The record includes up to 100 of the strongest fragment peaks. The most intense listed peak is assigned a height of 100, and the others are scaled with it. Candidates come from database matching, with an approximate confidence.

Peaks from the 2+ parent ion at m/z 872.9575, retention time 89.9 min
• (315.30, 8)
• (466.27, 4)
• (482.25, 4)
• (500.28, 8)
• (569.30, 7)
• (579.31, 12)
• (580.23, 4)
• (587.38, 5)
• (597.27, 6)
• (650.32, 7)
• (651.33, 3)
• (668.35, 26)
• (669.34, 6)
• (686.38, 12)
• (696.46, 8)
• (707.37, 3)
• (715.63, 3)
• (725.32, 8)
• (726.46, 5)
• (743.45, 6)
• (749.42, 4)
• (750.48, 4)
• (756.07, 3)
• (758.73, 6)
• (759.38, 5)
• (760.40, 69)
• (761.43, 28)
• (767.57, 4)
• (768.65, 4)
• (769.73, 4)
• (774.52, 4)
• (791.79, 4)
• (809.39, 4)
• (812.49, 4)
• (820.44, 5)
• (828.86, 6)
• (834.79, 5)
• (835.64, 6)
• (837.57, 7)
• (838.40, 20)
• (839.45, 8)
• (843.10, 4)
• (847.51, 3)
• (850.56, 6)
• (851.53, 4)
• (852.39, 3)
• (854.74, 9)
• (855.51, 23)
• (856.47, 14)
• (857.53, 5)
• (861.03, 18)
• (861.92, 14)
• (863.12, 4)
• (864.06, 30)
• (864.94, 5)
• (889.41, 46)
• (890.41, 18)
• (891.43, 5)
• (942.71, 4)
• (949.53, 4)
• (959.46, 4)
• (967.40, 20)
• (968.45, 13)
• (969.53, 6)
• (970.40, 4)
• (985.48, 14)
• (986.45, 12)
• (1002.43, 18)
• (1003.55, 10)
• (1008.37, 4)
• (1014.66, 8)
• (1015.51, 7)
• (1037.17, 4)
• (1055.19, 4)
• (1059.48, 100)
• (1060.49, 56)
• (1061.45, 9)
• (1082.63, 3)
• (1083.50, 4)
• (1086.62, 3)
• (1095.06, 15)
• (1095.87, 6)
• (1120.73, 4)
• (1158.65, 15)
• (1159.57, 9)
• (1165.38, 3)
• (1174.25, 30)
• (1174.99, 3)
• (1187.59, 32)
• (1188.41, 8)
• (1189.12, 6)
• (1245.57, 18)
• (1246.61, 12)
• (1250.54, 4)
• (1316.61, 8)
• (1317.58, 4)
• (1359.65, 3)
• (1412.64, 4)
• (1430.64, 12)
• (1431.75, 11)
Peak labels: 315.30 (y3 +PAK); 760.40 (y7); 889.41 (y8 +E); 1002.43 (y9 +L); 1059.48 (y10 +G); 1158.65 (y11 +V); 1316.61 (y13 +AS); 587.38 (b6); 686.38 (b7 +V); 856.47 (b9 +GL); 985.48 (b10 +E); 1082.63 (b11 +P); 1359.65 (b13 +YN); 1430.64 (b14 +A); 569.30 (b6-H2O); 668.35 (b7-H2O); 725.32 (b8-H2O); 838.40 (b9-H2O); 967.40 (b10-H2O); 1245.57 (y12 or b12); 864.06 (parent-H2O++); 761.43 (y7 isotope); 839.45 (b9-H2O isotope); 857.53 (b9 isotope); 890.41 (y8 isotope); 968.45 (b10-H2O isotope); 1003.55 (y9 isotope); 1060.49 (y10 isotope); 1159.57 (y11 isotope); 1317.58 (y13 isotope); 1431.75 (b14 isotope)
Candidates:
1. VESLASVGLEPYNAPAK: almost certain, 99%
PTMs: none | Calculated monoisotopic mass: 1743.9043 Da | Explained intensity: 57% | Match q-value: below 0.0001 | Neutral mass: 1743.900 Da

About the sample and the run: Species of origin: Magallana gigas. Proteins were digested with trypsin. Which fragmentation method? CID. The fragment scans are low resolution (about ±0.5 m/z).